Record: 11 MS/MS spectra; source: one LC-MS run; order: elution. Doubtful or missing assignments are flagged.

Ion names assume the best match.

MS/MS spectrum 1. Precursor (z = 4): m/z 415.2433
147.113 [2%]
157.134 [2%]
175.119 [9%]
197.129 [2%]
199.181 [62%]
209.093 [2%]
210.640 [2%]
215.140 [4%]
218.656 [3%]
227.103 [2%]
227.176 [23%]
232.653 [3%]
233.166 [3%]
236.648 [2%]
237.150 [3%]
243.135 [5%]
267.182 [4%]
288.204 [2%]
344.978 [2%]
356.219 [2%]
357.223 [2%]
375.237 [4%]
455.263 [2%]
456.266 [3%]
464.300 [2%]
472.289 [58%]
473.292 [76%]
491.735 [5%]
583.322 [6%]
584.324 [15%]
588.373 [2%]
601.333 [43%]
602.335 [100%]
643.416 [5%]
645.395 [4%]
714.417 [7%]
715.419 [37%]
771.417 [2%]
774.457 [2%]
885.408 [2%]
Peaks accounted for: {"147.113": "y1+ +K", "643.416": "y6+", "774.457": "y7+ +M", "464.300": "b4+", "232.653": "b4++", "175.119": "b3-H2O++"}
Peptide: LPRPPPPEMPASLKK
Assignment confidence: fairly high
Modifications: none

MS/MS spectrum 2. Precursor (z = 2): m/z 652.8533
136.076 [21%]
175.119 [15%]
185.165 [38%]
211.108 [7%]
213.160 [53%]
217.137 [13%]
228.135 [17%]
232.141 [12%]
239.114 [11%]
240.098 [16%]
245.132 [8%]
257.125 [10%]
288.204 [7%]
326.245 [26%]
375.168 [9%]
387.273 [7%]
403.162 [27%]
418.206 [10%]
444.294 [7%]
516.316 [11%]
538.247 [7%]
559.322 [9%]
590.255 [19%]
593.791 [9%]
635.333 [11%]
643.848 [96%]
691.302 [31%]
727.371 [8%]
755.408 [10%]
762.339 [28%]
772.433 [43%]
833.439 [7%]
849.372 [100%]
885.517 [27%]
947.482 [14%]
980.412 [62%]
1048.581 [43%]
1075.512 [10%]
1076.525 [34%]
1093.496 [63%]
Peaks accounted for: {"175.119": "y1+ +R", "288.204": "y2+ +L", "387.273": "y3+ +V", "516.316": "y4+ +E", "772.433": "y6+ +QQ", "885.517": "y7+ +L", "1048.581": "y8+ +Y", "257.125": "b2+ +QQ", "755.408": "y6-NH3+", "239.114": "b2-H2O+", "240.098": "b2-NH3+", "403.162": "b3-NH3+", "643.848": "p-H2O++", "136.076": "imm Y"}
Peptide: QQYLQQEVLR
Assignment confidence: high
Modifications: none

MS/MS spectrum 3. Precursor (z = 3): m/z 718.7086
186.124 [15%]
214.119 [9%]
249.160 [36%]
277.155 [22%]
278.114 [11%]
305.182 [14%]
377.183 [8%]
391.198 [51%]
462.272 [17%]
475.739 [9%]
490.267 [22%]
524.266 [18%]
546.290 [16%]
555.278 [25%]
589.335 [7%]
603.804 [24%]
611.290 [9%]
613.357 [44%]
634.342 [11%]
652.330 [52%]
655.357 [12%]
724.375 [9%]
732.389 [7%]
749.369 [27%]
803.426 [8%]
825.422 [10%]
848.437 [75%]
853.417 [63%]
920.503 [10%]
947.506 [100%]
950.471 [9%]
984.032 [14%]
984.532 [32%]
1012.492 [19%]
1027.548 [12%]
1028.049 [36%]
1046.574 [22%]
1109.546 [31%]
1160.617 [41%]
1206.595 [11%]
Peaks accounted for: {"546.290": "y6+", "732.389": "y8+ +SV", "803.426": "y9+ +A", "1012.492": "y24-NH3++", "947.506": "b10-H2O+"}
Peptide: LAASVPESPLGGSGGAASVPSAGSK
Assignment confidence: low
Probably mixed in: LYNVVVDTEVTGK (2+, m/z 718.89): b2+ 277.155, y3+ 305.182, b3+ 391.198, b4+ 490.267, b5+ 589.335, y6+ 634.342, y7+ 749.369, y8+ 848.437, y10+ 1046.574, y11+ 1160.617

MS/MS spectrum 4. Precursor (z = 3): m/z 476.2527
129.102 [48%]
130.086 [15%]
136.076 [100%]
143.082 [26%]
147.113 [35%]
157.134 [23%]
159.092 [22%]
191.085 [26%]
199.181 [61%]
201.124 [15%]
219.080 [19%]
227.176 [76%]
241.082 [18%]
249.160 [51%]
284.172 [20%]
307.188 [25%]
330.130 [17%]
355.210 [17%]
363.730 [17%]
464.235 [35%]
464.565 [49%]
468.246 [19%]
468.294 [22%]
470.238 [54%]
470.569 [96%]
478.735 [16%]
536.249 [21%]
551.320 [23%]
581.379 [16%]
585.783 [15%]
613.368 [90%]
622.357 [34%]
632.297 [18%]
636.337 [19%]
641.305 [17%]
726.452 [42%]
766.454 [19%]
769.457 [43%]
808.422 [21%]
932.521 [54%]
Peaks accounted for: {"147.113": "y1+ +K", "284.172": "y2+ +H", "355.210": "y3+ +A", "468.294": "y4+ +L", "581.379": "y5+ +L", "769.457": "y7+ +ST", "932.521": "y8+ +Y", "129.102": "y1-H2O+", "130.086": "y1-NH3+", "249.160": "a2+", "136.076": "imm Y"}
Peptide: IYSMYSTLLAHK
Assignment confidence: high
Modifications: none

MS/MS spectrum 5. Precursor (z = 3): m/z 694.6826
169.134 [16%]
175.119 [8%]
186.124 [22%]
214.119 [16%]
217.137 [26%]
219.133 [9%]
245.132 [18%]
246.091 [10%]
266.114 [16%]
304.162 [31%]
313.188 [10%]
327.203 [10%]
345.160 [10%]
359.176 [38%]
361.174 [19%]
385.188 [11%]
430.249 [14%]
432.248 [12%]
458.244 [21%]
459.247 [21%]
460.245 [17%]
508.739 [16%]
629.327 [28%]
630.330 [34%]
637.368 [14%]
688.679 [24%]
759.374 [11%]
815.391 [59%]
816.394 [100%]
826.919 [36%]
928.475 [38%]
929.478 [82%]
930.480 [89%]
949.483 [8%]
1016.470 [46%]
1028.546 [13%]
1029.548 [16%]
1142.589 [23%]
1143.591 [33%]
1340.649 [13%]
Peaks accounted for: {"1016.470": "y8+", "508.739": "y8++", "1340.649": "y11+ +PQV", "826.919": "y14++ +PSK", "266.114": "b3-NH3+", "949.483": "b9-H2O+", "688.679": "p-H2O+++"}
Peptide: QGPFPSKPQVPDNDEIWK
Assignment confidence: low
Probably mixed in: IMNVIGEPIDER (2+, m/z 693.36): y1+ 175.119, b2+ 245.132, y2+ 304.162, b3+ 359.176, b4+ 458.244, y5+ 629.327, y7+ 815.391, y8+ 928.475

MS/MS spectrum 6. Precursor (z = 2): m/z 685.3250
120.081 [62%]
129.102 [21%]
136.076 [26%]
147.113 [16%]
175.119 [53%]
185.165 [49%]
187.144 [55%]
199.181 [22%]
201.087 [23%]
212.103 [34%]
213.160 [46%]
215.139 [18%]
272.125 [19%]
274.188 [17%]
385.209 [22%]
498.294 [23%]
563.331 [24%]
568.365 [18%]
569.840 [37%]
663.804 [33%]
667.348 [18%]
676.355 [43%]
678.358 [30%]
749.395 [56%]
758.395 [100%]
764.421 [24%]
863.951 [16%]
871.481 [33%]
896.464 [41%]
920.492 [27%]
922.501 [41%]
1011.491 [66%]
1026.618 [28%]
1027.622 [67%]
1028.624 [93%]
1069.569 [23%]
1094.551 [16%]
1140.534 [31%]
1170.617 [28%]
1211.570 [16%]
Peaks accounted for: {"147.113": "y1+ +K", "896.464": "y7+", "1011.491": "y8+ +D", "201.087": "b2+ +EA", "272.125": "b3+ +A", "129.102": "y1-H2O+", "136.076": "imm Y"}
Peptide: EAASDM(ox)SPYVRK
Assignment confidence: fairly high
Modifications: oxidation on M6

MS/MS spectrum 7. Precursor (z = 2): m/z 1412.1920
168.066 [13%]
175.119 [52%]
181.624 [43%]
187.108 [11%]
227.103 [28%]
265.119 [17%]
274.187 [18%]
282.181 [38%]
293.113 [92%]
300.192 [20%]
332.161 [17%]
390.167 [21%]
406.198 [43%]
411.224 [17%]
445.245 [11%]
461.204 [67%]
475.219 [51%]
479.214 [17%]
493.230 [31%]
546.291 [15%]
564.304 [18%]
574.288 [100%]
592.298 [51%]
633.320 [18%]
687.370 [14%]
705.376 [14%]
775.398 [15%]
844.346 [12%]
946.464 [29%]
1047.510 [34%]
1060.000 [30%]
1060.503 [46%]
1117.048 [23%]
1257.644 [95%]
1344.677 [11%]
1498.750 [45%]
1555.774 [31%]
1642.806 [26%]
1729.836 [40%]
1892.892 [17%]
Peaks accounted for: {"175.119": "y1+ +R", "274.187": "y2+ +V", "633.320": "y5+ +TEE", "775.398": "y7+ +AA", "946.464": "y9+ +GN", "1047.510": "y10+ +T", "1257.644": "y12+ +PL", "1344.677": "y13+ +S", "1498.750": "y15+ +PG", "1555.774": "y16+ +G", "1642.806": "y17+ +S", "1729.836": "y18+ +S", "1892.892": "y19+ +Y", "1060.000": "y21++ +PE", "293.113": "b2+ +YE", "406.198": "b3+ +I", "493.230": "b4+ +S", "592.298": "b5+ +V", "705.376": "b6+ +I", "475.219": "b4-H2O+", "574.288": "b5-H2O+", "687.370": "b6-H2O+", "265.119": "a2+", "564.304": "a5+", "187.108": "int SV", "227.103": "int PE", "282.181": "int ISV-H2O", "300.192": "int ISV", "390.167": "int PEY", "1060.503": "y21++ isotope"}
Peptide: YEISVIPEYSSGPGSPLTGNAATEEVR
Assignment confidence: high
Modifications: none

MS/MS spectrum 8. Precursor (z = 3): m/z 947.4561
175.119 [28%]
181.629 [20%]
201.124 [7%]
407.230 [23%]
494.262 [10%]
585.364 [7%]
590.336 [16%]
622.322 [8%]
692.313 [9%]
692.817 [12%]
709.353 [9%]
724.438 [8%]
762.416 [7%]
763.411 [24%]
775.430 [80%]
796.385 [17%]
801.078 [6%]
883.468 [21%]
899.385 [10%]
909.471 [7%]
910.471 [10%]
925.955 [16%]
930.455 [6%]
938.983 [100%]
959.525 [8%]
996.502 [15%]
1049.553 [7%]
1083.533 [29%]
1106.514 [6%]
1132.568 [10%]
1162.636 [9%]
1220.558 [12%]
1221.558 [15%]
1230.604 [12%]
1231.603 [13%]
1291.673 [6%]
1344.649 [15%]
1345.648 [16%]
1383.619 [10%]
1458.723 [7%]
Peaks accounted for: {"407.230": "y3+ +PYK", "494.262": "y4+ +S", "622.322": "y6+ +GA", "709.353": "y7+ +S", "796.385": "y8+ +S", "909.471": "y9+ +L", "996.502": "y10+ +S", "1083.533": "y11+ +S", "1230.604": "y12+ +F", "1344.649": "y13+ +N", "762.416": "b7+", "1106.514": "b10+ +DND", "1220.558": "b11+ +N", "1383.619": "b12+ +Y", "692.313": "b12++", "201.124": "a2+", "692.817": "b12++ isotope", "1221.558": "b11+ isotope", "1231.603": "y12+ isotope", "1345.648": "y13+ isotope"}
Peptide: DLPHSIVDNDNYLNFSSLSSGASPYK
Assignment confidence: high
Modifications: none

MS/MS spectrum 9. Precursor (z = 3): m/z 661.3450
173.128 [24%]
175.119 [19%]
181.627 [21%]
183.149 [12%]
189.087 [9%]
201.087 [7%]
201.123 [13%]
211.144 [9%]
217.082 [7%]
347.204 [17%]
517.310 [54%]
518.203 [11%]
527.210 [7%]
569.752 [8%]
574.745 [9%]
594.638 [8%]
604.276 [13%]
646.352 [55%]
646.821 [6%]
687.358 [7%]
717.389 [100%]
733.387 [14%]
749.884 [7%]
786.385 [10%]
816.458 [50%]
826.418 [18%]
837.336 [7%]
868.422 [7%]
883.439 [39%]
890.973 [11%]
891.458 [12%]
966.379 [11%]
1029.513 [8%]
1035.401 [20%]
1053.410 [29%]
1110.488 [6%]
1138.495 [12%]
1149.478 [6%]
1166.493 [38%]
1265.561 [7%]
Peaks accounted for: {"175.119": "y1+ +R", "687.358": "y5+", "1029.513": "y8+ +DVQ", "786.385": "y12++", "891.458": "y14++ +PL", "594.638": "y14+++", "201.123": "b2+ +TV", "173.128": "a2+"}
Peptide: TVPLWENIDVQDFIHR
Assignment confidence: fairly high
Modifications: none

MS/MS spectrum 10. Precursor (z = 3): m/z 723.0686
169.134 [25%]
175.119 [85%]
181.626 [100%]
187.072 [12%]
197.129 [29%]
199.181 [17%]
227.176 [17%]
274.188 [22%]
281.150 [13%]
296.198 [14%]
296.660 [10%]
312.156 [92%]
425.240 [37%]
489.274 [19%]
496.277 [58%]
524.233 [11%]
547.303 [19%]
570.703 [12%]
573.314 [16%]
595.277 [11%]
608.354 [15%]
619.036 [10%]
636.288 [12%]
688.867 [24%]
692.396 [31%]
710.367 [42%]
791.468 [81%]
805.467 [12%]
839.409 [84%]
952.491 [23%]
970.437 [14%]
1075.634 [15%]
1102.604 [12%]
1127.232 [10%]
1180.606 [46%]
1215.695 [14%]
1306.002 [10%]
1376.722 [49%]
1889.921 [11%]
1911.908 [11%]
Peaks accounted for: {"175.119": "y1+ +R", "274.188": "y2+ +V", "547.303": "y4+ +C(cam)L", "710.367": "y5+ +Y", "839.409": "y6+ +E", "952.491": "y7+ +L", "1180.606": "y9+ +DL", "1376.722": "y11+ +PV", "688.867": "y11++", "312.156": "b3+ +DPV", "425.240": "b4+ +L", "496.277": "b5+ +A", "692.396": "b7+ +PV", "791.468": "b8+ +V", "1215.695": "b12+", "169.134": "int PV-CO", "197.129": "int PV", "199.181": "int LL-CO", "227.176": "int LL", "296.198": "int PVV"}
Peptide: DPVLAPVVPVDLLEYC(cam)LVR
Assignment confidence: high
Modifications: carbamidomethylation on C16

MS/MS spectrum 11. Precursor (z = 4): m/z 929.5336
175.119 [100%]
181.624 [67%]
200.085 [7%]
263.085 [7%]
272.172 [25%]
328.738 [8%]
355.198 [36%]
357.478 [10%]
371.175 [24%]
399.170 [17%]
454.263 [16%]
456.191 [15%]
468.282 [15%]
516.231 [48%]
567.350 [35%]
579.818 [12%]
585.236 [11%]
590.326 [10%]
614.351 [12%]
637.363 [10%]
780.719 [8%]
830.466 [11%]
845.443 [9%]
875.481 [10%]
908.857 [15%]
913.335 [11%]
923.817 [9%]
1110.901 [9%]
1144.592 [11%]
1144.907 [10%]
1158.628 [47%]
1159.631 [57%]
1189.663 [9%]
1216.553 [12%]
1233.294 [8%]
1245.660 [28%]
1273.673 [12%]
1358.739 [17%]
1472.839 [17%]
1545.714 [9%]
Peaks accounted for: {"175.119": "y1+ +R", "272.172": "y2+ +P", "875.481": "y7+", "1158.628": "y10+ +PSV", "579.818": "y10++", "1245.660": "y11+ +S", "1358.739": "y12+ +L", "468.282": "b5+", "567.350": "b6+ +V", "355.198": "int PSAV", "1159.631": "y10+ isotope"}
Peptide: VLPSAVPIAGPPLVTATTTAVSSILLSPSVFQQTVPR
Assignment confidence: low

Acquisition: The sample was sourced from Cricetulus griseus. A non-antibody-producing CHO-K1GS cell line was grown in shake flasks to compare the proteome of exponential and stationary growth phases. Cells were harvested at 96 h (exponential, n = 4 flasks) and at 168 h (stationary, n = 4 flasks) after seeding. Recorded for this sample: strain: CHO-K1GS (non-antibody producing); material: cell pellet; medium: CD FortiCHO with 4 mM L-glutamine; treatment: cycloheximide before harvest; dose: 100 µg/ml for 5 min; time: 96 h (exponential phase). Protein digestion was performed with trypsin. Acquisition: HCD on Orbitrap Eclipse.